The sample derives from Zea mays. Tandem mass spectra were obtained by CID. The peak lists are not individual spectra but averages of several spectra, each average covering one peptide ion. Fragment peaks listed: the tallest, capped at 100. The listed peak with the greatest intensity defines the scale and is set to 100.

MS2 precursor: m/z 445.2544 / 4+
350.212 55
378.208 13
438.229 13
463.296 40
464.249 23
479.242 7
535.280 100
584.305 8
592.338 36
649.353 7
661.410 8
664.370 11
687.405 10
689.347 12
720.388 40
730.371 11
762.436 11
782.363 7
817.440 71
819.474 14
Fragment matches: 535.28 is y(5), 817.44 is y(8), 350.21 is b(3), 463.30 is b(4), 720.39 is y(7), 592.34 is b(5), 464.25 is y(9)-H2O 2+, 438.23 is y(4), 762.44 is b(7), 687.41 is b(6)-H2O, 584.31 is int. PGKPGF
Suggested sequence: LHVIELGAQPGKPGFSK [0.99]
Elemental formula: C82H132N22O22; Monoisotopic mass: 1776.9887 Da; Backbone bonds with an ion: 8 of 16